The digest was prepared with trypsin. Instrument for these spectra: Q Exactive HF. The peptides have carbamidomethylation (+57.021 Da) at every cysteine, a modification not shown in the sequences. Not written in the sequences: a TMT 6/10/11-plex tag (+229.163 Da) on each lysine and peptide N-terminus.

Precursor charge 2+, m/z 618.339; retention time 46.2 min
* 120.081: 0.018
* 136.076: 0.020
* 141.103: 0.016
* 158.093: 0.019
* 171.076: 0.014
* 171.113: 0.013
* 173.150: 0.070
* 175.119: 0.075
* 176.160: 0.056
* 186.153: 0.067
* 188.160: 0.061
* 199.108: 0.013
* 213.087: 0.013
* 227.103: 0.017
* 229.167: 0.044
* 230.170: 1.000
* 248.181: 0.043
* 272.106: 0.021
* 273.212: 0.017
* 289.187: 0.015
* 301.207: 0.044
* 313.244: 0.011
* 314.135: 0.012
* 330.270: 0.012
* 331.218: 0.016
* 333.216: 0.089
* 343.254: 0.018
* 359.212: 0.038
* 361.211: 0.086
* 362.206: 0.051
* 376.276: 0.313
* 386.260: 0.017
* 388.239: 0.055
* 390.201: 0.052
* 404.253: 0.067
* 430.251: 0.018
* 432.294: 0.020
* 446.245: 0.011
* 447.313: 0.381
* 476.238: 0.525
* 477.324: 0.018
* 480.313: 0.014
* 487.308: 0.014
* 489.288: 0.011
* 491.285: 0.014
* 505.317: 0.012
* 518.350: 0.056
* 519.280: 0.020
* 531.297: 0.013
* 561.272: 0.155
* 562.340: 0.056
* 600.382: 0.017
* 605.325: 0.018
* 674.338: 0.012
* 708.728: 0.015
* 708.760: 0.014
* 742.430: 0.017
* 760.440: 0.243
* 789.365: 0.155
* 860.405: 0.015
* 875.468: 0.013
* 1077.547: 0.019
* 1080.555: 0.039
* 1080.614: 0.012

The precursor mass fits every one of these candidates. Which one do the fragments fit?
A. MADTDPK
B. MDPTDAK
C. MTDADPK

Option B, MDPTDAK.

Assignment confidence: 0.99
Ions assigned:
* 376.28 = y1
* 447.31 = y2
* 562.34 = y3
* 760.44 = y5
* 875.47 = y6
* 361.21 = b1
* 476.24 = b2
* 674.34 = b4
* 789.37 = b5
* 860.41 = b6
* 742.43 = y5-H2O
* 333.22 = a1
* 171.11 = int PT-CO
* 199.11 = int PT
* 213.09 = int DP
* 314.14 = int DPT
* 230.17 = cleaved tag